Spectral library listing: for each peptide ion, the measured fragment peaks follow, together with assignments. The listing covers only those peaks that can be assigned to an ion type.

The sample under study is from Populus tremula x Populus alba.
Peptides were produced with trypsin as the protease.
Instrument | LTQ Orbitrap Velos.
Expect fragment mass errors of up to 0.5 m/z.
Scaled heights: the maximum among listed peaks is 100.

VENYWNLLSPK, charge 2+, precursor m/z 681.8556
244.2 18 y2
331.2 100 y3
343.1 16 b3
444.4 12 y4
478.3 12 a4
506.3 11 b4
557.5 11 y5
671.3 71 y6
672.6 73 prec-H2O++
789.4 12 b6-NH3
857.6 81 y7
858.6 24 y7 M+1
1020.6 14 y8
1032.7 97 b8
1033.7 27 b8 M+1
1102.7 26 b9-NH3
1103.6 9 b9-NH3 M+1
1119.7 19 b9
1134.7 61 y9
1135.7 27 y9 M+1
Confidence: almost certain, 99%

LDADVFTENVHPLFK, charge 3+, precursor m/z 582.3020
229.1 8 b2
300.2 2 b3
415.2 6 b4
492.3 7 y8++
504.3 11 y4
542.6 9 y9++
616.5 43 y10++
641.4 8 y5
661.4 3 b6
666.1 18 y11++
723.6 28 y12++
759.1 100 y13++
816.8 18 y14++
Confidence: almost certain, 99%

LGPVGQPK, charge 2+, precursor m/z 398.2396
244.3 3 y2
313.3 100 y6++
429.3 8 y4
511.5 12 y5-NH3
528.4 2 y5
552.4 3 b6
625.5 6 y6
626.4 2 y6 M+1
682.4 6 y7
683.5 1 y7 M+1
Confidence: almost certain, 99%

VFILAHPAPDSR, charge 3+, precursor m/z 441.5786
219.0 12 a2
247.1 13 b2
262.1 9 y2
425.7 11 y8++ or b8++
435.7 11 prec-H2O+++
482.5 17 y9++
531.5 5 b10++
539.0 100 y10++
612.6 10 y11++
681.4 1 b6
Confidence: almost certain, 99%

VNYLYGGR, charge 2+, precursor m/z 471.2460
175.1 4 y1
197.2 3 b2-NH3
214.1 26 b2
272.3 8 y3-NH3
289.1 27 y3
377.3 34 b3
452.3 96 y4
462.5 84 prec-H2O++
565.4 55 y5
566.5 16 y5 M+1
728.4 100 y6
729.5 57 y6 M+1
842.6 5 y7
Confidence: almost certain, 99%

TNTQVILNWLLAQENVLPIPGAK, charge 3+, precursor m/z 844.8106
372.2 71 y4
373.3 10 y4 M+1
544.3 14 b5
582.4 97 y6
619.1 10 y12++
657.4 19 b6
675.5 8 y13++ or b12-H2O++
695.5 78 y7
696.5 26 y7 M+1
770.5 11 b7
825.3 16 y15++
908.6 21 y9
919.8 99 b16++
976.4 74 b17++
1037.7 16 y10
1081.4 100 b19++
1296.8 19 b11
1297.9 11 b11 M+1
1367.9 11 b12
1495.8 7 b13
Confidence: almost certain, 99%